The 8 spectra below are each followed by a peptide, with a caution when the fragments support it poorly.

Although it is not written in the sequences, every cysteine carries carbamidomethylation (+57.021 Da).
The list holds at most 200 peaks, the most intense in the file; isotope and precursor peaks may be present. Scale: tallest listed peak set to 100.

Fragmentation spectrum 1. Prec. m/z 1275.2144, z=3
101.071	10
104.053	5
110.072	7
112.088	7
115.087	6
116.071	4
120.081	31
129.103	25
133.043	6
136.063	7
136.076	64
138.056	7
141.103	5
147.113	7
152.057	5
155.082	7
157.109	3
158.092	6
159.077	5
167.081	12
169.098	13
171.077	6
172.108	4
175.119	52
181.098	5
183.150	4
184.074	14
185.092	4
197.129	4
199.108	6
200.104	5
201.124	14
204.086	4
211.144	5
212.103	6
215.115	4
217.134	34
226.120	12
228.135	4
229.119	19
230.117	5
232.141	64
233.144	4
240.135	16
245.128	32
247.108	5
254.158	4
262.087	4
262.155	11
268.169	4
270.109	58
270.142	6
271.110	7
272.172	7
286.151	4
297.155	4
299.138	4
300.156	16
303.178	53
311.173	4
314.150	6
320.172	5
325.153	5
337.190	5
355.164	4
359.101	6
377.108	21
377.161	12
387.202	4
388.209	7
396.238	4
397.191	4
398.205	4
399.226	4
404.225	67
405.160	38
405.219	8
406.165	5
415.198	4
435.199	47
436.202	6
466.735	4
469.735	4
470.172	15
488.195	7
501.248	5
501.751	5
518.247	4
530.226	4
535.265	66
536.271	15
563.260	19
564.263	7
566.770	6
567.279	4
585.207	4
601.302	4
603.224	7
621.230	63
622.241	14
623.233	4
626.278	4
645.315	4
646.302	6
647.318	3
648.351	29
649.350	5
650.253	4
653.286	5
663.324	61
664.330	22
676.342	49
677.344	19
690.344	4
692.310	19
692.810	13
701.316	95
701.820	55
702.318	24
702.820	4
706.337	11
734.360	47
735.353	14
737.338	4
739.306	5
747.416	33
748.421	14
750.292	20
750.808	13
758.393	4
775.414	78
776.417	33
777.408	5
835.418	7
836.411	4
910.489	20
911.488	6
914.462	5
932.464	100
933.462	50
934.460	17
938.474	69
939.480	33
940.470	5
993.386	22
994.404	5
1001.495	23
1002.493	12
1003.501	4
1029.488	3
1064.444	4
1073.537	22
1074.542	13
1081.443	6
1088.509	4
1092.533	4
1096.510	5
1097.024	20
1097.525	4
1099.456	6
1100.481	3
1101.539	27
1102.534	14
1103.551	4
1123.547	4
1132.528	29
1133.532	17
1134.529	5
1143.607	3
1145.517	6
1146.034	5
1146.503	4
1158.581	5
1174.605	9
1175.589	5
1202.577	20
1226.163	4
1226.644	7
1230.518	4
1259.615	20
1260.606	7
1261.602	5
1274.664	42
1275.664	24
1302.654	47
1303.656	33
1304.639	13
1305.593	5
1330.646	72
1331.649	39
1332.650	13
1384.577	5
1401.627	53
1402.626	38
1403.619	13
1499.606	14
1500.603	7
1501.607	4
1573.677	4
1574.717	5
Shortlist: {"RYDGAIVYYTGAPFCTDLSGDPGDMS(ph)PTAQMTAGR at M+2": "99%"}
Molecular formula: C160H242N43O58PS3
Calculated monoisotopic mass: 3820.6209 Da
Matched intensity: 79%
Neutral mass: 3822.621 Da (M+2 peak)
Order not shown by the fragments: R1-Y2, G4-A5, P13-D21, P22-M25
Ions assigned:
ion	m/z
y9	932.464
y14-98^2	701.316
b7	775.414
b12	1330.646
b8	938.474
y4	404.225
y5	535.265
y2	232.141
imm. Y	136.076
int PFCTD	621.230
y6	663.324
int GDP	270.109
y14-98^2 M+1	701.820
y3	303.178
y14-98	1401.627
y1	175.119
y9 M+1	933.462
b6	676.342
b3	435.199
a12	1302.654
y7	734.360
b12 M+1	1331.649
y14-98 M+1	1402.626
int PFC	405.160
int PF-28	217.134
b8 M+1	939.480
b7 M+1	776.417
a7	747.416
a12 M+1	1303.656
int PF	245.128
imm. F	120.081
y11-98	1132.528
a6	648.351
b9	1101.539
y14-98^2 M+2	702.318
y6 M+1	664.330
a9	1073.537
int CTD	377.108
a8	910.489
b11	1259.615
b10	1202.577
int DL	229.119
b5	563.260
b6 M+1	677.344
y11-98 M+1	1133.532
y9 M+2	934.460
y5 M+1	536.271
int PFCTD M+1	622.241
b9 M+1	1102.534
a7 M+1	748.421
y14	1499.606
int LS	201.124
y7 M+1	735.353
y14-98 M+2	1403.619
b12 M+2	1332.650
int AP	169.098
a9 M+1	1074.542
a12 M+2	1304.639
int GAP	226.120
imm. Q	101.071
a10	1174.605
y8	835.418
int PG	155.082
b7^2	388.209
int GDP M+1	271.110
imm. R-17	112.088
b11 M+1	1260.606
b5 M+1	564.263
y14 M+1	1500.603
imm. C(cam)	133.043
y6-17	646.302
y11-98^2	566.770
int PT	199.108
y10	1099.456
y10-18	1081.443
int TGA-18	212.103
a8 M+1	911.488
y1-17	158.092
int CTD-18	359.101
b3 M+1	436.202
int PTA	270.142
imm. M	104.053
int TG	159.077
b2	320.172
b7 M+2	777.408
y10-98^2 M+1	501.751
y11-98 M+2	1134.529
b8 M+2	940.470
a6 M+1	649.350
int PFC M+1	406.165
b11 M+2	1261.602
int AP-28	141.103
a10 M+1	1175.589
int TGA	230.117
int PT-18	181.098
int AQ	200.104
y10-98^2	501.248
y2-17	215.115
y2 M+1	233.144
y11-98^2 M+1	567.279
y6-18	645.315
int AQ-28	172.108
y14 M+2	1501.607
y14-98^2 M+3	702.820
y3-17	286.151
y8 M+1	836.411
y4-17	387.202
y9^2	466.735
int PTAQ	398.205
b9 M+2	1103.551
int CT	262.087
y1-18	157.109

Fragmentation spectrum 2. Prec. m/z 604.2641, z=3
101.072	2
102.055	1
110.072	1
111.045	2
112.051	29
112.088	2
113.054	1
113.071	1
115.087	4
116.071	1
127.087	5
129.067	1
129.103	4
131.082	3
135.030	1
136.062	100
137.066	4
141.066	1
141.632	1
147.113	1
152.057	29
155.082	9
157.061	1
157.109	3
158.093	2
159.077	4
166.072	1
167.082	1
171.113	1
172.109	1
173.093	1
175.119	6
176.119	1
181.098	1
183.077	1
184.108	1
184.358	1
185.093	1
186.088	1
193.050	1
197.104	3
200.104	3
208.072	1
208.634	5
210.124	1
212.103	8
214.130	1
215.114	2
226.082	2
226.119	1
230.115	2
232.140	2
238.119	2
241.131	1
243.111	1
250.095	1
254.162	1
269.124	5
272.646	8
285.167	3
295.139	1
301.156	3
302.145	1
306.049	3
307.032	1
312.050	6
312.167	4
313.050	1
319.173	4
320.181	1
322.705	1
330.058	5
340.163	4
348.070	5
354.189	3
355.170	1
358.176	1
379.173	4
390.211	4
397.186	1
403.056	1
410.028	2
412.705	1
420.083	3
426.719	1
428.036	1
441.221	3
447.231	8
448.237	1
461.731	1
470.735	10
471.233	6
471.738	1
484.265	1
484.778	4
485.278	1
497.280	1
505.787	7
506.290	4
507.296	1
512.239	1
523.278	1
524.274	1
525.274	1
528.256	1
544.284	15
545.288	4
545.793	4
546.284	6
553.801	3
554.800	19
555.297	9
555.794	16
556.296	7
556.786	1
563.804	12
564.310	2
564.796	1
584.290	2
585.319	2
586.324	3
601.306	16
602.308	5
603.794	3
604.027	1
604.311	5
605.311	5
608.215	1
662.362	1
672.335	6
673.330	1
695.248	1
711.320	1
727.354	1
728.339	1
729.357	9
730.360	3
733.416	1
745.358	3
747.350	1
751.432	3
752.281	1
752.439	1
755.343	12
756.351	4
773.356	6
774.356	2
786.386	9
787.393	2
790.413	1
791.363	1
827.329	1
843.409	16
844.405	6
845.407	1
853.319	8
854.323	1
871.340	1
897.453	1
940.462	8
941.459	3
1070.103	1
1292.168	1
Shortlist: {"RQS(ph)SSSGTPGGGAGPGASGR": "40%", "RQSS(ph)SSGTPGGGAGPGASGR": "25%", "RQSSS(ph)SGTPGGGAGPGASGR": "15%", "RQSSSS(ph)GTPGGGAGPGASGR": "15%"}
Neutral mass: 1809.770 Da
Ions assigned (first sequence):
ion	m/z
y7	601.306
y11	843.409
y6	544.284
y12^2	470.735
y10	786.386
b8-18	853.319
y6^2	272.646
y5	447.231
y12	940.462
int PGG	212.103
b8-98	773.356
y11 M+1	844.405
y1	175.119
y12^2 M+1	471.233
int PGGG	269.124
y7 M+1	602.308
y3	319.173
y6 M+1	545.288
int PGGGA	340.163
y4	390.211
b4-98	441.221
b2	285.167
y12 M+1	941.459
y7^2	301.156
y1-18	157.109
b3-98	354.189
y2	232.140
y10 M+1	787.393
imm. Q	101.072
imm. R-17	112.088
y1-17	158.093
y2-17	215.114
b8-98 M+1	774.356
int AGP	226.119
b8-18 M+1	854.323
b5-98	528.256
int GGGA	243.111
y5 M+1	448.237
y2-18	214.130
b6-18	695.248
b5-18	608.215
b8	871.340
y11 M+2	845.407
y12^2 M+2	471.738
int PGGGAG	397.186
y12-18^2	461.731
y1 M+1	176.119
y3-17	302.145
int GGA	186.088
y3 M+1	320.181

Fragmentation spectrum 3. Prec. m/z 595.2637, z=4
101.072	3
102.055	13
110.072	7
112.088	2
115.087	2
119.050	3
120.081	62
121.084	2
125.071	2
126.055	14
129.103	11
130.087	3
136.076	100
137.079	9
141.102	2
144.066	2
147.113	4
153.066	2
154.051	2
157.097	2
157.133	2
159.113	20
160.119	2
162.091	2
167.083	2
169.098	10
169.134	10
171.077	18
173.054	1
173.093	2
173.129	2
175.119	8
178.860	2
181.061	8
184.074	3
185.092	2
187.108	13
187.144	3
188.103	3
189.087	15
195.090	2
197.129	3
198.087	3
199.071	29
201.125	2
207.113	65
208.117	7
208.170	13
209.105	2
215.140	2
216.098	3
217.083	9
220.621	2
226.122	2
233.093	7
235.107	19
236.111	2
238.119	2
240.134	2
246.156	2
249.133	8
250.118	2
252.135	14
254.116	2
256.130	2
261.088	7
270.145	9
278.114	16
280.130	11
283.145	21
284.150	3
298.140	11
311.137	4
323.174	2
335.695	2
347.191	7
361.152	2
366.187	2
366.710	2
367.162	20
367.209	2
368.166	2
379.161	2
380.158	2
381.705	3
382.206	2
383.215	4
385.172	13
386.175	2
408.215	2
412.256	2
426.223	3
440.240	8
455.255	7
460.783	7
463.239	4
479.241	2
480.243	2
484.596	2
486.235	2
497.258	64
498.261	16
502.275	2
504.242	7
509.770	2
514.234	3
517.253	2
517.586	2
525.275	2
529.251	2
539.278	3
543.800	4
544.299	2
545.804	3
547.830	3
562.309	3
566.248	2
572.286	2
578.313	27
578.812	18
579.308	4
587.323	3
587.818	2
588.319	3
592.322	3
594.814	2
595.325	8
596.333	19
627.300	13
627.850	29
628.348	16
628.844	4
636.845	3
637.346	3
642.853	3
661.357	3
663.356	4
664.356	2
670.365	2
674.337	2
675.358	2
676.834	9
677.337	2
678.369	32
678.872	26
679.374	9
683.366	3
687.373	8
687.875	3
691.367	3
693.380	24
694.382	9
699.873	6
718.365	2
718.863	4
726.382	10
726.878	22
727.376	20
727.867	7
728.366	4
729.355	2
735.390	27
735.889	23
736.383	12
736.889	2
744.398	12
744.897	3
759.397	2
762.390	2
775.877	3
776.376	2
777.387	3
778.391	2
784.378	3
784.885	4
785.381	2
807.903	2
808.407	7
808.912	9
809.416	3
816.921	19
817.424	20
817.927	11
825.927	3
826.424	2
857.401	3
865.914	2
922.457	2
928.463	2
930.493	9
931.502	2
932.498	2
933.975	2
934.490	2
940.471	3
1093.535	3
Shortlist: {"ESVS(ph)FYNTVSRPAS(ph)PVGGHRA": "70%", "ES(ph)VSFYNTVSRPAS(ph)PVGGHRA": "15%", "ESVSFYNTVS(ph)RPAS(ph)PVGGHRA": "10%"}
Neutral mass: 2377.026 Da
Ions assigned (first sequence):
ion	m/z
imm. Y	136.076
y5	497.258
imm. F	120.081
b2-18	199.071
y7	693.380
int SV-28	159.113
y5 M+1	498.261
int YN	278.114
a2	189.087
b4-98	385.172
y12-18^2	627.300
int SV	187.108
a1	102.055
y15-98^2	744.398
b3-18	298.140
int VG-28	129.103
int PV-28	169.134
int PA	169.098
y13-18^2	676.834
y7 M+1	694.382
b2	217.083
y10-98	930.493
imm. Y M+1	137.079
y14-98^2	687.373
y4	440.240
y5^2	249.133
imm. H	110.072
y7^2	347.191
y9^3	311.137
y15-18^2 M+1	784.885
y11-98^2	543.800
y3	383.215
int NT-18	198.087
y15-18^2	784.378
int NT-28	188.103
y14-98^2 M+1	687.875
y15-98^2 M+1	744.897
int PV	197.129
y12-98^2 M+2	588.319
y16-98^2	825.927
int NT	216.098
y12-98^2	587.323
y13-98^2 M+1	637.346
y13-98^2	636.845
y8-98^2	381.705
int GGHR	408.215
y16-98^2 M+1	826.424
int YN-28	250.118
imm. F M+1	121.084
y10-98 M+1	931.502
y16-18^2	865.914
y2	246.156
y4^2	220.621
int YNT	379.161
int GH	195.090
y11-98^2 M+1	544.299
int PA-28	141.102
y15-18^2 M+2	785.381
y12-98^2 M+1	587.818
int YNT-18	361.152
y8-98	762.390
imm. R-17	112.088
y10-98 M+2	932.498
y3-17	366.187
int TV-28	173.129
y13-18^2 M+1	677.337
b4-98 M+1	386.175
y8-98^2 M+1	382.206
y15^3	529.251
int TV	201.125
int SV-28 M+1	160.119
int VG	157.097

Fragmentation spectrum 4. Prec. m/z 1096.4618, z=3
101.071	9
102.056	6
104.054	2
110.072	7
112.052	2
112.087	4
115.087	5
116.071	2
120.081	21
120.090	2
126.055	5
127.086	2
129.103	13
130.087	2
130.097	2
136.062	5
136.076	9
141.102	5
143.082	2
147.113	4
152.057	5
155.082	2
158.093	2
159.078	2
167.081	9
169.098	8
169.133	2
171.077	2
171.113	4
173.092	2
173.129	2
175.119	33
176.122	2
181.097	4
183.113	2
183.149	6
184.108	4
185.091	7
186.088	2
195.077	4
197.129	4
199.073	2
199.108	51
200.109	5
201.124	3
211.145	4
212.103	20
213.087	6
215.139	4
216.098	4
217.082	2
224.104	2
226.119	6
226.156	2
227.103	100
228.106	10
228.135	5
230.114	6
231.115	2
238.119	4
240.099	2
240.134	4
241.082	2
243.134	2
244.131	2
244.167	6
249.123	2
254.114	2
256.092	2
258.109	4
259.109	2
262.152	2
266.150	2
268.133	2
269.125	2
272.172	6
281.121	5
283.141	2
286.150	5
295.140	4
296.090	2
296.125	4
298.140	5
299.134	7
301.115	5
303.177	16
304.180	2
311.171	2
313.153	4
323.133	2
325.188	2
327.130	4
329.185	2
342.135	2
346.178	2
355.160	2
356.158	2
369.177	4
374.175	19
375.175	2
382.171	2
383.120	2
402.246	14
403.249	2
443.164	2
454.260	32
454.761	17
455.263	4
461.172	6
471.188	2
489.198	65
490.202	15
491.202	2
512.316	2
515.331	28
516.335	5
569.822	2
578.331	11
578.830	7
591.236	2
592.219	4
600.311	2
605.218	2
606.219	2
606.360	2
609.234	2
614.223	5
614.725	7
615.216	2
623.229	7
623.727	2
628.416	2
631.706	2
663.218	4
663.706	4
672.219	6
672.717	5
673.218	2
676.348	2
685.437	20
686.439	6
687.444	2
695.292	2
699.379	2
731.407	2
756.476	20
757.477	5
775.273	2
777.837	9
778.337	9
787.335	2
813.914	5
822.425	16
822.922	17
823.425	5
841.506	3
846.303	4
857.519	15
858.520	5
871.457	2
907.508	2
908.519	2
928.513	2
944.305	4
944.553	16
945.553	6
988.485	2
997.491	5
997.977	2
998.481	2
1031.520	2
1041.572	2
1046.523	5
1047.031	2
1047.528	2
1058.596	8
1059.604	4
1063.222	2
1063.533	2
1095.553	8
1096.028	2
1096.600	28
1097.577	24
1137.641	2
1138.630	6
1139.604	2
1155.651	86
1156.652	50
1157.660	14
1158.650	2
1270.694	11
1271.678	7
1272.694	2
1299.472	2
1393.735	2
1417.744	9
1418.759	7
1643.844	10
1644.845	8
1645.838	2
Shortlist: unidentified
Neutral mass: 3286.364 Da

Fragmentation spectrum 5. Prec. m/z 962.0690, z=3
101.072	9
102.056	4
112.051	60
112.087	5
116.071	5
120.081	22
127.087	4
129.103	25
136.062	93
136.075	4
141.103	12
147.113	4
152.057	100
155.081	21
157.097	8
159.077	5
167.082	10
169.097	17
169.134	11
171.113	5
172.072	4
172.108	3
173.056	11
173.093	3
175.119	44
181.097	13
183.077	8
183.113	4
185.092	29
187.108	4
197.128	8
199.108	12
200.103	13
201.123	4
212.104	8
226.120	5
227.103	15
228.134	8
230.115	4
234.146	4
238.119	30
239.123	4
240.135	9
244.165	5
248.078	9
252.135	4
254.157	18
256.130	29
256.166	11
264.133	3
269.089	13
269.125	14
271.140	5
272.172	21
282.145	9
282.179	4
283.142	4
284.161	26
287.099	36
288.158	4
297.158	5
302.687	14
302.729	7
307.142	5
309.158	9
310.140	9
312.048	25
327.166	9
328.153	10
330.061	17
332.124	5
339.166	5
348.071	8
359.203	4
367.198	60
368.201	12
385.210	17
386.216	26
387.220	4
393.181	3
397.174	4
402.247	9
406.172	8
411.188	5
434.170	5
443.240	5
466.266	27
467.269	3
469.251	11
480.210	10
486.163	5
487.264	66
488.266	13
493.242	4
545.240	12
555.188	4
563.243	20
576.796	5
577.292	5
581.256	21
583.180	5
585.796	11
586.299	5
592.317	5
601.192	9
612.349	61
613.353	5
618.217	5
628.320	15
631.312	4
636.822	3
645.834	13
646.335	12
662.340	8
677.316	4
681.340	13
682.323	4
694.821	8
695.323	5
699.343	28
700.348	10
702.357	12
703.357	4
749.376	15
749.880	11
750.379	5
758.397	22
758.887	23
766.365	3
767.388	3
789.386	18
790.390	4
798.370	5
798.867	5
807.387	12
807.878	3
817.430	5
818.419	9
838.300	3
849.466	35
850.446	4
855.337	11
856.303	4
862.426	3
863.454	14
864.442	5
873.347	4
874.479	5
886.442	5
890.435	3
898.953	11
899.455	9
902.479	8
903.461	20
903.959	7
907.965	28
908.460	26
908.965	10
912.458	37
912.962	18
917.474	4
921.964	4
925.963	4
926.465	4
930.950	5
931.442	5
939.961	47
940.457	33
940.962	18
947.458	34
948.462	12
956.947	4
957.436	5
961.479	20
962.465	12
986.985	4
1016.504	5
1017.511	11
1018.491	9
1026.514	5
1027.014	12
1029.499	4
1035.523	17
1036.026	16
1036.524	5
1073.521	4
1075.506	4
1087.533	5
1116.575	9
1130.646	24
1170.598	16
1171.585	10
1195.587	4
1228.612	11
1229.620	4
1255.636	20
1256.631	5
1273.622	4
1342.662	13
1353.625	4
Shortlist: no reliable match
Neutral mass: 2883.185 Da

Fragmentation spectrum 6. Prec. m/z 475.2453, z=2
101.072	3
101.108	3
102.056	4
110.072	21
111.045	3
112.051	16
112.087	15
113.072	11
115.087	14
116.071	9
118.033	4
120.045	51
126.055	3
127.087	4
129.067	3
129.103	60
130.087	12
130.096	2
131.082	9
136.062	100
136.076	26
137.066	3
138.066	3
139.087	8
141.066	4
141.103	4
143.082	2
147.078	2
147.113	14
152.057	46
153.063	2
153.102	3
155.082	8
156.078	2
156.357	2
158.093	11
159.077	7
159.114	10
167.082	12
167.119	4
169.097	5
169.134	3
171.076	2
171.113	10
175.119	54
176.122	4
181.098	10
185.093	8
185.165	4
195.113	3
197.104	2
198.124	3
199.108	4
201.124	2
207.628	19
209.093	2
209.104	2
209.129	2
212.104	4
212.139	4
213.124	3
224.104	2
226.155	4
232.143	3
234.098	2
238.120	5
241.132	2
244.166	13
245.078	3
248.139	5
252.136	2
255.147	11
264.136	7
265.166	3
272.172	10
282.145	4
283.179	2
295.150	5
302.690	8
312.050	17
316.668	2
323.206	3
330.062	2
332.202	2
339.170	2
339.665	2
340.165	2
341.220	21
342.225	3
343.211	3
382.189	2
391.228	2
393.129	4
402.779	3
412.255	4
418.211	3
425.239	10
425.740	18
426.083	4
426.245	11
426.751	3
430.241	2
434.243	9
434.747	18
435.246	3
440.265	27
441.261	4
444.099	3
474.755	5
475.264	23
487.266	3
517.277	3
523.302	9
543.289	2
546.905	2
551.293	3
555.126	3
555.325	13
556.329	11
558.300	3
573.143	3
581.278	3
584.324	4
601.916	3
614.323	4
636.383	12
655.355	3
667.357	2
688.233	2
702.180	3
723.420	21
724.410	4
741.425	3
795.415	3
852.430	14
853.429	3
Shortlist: {"KSLT(ph)PAPR": "98%"}
Molecular formula: C38H69N12O14P
Calculated monoisotopic mass: 948.4794 Da
Matched intensity: 18%
Neutral mass: 948.476 Da
Order not shown by the fragments: K1-T4
Ions assigned:
ion	m/z
y1	175.119
y4	440.265
y7-98	723.420
imm. R-17	112.087
y6-98	636.383
y1-17	158.093
y2-17	255.147
y2	272.172
y5-98	523.302
b5-18^2	295.150
b2-17	199.108
b4-98	412.255
y4 M+1	441.261
y1 M+1	176.122
b2-18	198.124
y3	343.211
a1	101.108
b6^2	339.665

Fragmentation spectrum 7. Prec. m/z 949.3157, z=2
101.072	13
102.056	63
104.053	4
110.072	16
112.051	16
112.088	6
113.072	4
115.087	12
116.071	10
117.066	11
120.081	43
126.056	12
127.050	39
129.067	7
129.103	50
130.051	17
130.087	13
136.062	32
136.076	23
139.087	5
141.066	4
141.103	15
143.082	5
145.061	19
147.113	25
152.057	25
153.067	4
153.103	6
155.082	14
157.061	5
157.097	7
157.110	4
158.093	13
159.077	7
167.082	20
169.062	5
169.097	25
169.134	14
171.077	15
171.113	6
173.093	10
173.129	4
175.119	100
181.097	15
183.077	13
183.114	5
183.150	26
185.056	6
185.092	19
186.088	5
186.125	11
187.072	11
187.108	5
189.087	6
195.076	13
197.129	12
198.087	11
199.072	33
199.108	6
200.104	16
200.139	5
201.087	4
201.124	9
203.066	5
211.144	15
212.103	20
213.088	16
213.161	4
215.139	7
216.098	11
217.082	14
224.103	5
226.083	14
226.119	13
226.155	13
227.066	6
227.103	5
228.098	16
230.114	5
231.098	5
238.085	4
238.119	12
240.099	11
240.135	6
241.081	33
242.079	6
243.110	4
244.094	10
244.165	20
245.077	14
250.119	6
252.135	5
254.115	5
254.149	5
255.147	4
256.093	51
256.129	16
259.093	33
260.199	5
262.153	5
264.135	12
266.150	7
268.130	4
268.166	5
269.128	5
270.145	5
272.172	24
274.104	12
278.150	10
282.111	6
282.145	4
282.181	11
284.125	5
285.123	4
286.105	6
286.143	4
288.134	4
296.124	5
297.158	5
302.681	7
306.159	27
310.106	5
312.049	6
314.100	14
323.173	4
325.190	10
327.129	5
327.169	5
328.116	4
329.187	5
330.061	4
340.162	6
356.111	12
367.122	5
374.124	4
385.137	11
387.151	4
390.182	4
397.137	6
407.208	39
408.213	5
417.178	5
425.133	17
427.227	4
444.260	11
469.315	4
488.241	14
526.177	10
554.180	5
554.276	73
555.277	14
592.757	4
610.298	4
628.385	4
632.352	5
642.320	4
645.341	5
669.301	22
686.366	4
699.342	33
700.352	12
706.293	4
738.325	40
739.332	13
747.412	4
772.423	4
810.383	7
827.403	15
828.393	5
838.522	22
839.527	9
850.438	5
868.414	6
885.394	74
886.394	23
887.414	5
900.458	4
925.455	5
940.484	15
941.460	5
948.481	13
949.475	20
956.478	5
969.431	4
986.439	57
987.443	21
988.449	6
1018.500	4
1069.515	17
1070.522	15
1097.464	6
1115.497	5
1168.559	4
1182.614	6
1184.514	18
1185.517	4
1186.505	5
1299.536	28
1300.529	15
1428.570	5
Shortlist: {"GSEEDS(ph)ETFS(ph)DFTMR": "90%", "GS(ph)EEDSETFS(ph)DFTMR": "5%"}
Molecular formula: C71H106N18O37P2S
Calculated monoisotopic mass: 1896.6162 Da
Matched intensity: 32%
Neutral mass: 1896.617 Da
Order not shown by the fragments: G1-S2, E4-S10
Ions assigned (first sequence):
ion	m/z
y1	175.119
y7-98	885.394
y4	554.276
imm. E	102.056
y8-98	986.439
b3-18	256.093
imm. F	120.081
y6-98	738.325
y3	407.208
b2-18	127.050
y2	306.159
y7-98 M+1	886.394
y5	669.301
y8-98 M+1	987.443
b2	145.061
y4 M+1	555.277
y1-17	158.093
y6-98 M+1	739.332
b3	274.104
int EED-18	356.111
b4-18	385.137
a2	117.066
imm. R-17	112.088
y8-98 M+2	988.449
y3 M+1	408.213
imm. M	104.053
int EED	374.124
y1-18	157.110
y3-17	390.182

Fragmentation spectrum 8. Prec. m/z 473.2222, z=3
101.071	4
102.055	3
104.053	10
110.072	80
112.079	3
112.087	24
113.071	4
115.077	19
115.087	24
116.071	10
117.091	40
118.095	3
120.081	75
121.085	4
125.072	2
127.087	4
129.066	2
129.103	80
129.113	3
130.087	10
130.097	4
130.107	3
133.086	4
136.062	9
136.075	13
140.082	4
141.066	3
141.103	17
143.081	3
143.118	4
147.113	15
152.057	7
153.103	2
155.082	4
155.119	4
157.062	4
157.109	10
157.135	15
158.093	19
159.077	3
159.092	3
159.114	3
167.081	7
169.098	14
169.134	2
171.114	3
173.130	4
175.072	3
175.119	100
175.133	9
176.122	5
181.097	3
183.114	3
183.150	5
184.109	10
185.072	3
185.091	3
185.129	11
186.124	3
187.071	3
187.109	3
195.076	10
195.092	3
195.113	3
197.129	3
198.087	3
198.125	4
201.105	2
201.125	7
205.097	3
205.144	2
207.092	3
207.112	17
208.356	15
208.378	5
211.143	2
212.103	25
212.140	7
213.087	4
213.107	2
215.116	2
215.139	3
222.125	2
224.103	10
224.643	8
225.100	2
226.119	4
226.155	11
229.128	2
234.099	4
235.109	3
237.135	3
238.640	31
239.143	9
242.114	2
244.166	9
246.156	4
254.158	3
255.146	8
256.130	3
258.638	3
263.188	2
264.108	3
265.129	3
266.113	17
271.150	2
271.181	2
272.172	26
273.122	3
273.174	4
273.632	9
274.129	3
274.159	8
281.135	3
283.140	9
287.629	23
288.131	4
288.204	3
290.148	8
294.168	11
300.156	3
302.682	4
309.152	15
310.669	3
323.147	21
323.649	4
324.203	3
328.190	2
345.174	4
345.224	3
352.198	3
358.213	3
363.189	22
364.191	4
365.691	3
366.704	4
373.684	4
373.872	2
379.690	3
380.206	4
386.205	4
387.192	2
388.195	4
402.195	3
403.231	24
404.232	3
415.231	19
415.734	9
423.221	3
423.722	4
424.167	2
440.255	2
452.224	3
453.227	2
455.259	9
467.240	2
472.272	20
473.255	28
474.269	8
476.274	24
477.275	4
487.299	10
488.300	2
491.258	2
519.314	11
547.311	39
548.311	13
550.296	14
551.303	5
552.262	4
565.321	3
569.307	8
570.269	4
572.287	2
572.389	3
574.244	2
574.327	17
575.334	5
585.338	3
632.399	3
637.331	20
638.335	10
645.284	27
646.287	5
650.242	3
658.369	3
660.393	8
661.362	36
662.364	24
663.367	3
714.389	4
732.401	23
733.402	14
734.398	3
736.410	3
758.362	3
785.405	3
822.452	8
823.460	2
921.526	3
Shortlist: {"KPGSMS(ph)LSFLDR": "65%", "KPGS(ph)MSLSFLDR": "20%", "KPGSMSLS(ph)FLDR": "15%"}
Neutral mass: 1416.645 Da
Ions assigned (first sequence):
ion	m/z
y1	175.119
imm. F	120.081
y11^2	645.284
y3	403.231
imm. R-17	112.087
y6-18	732.401
y5	637.331
y1-17	158.093
y6-18 M+1	733.402
y4	550.296
b2	226.155
y5 M+1	638.335
y1-18	157.109
imm. M	104.053
int PGS-18	224.103
y2	290.148
y1 M+1	176.122
y4 M+1	551.303
b3-18^2	133.086
y3-17	386.205
b6-98	570.269
imm. F M+1	121.085
y6-18^2	366.704
y3 M+1	404.232
imm. R	129.113
y2-17	273.122
y6-18 M+2	734.398
b4-18	352.198
b6-18	650.242
int PGS	242.114

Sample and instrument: Biological source: Neurospora crassa. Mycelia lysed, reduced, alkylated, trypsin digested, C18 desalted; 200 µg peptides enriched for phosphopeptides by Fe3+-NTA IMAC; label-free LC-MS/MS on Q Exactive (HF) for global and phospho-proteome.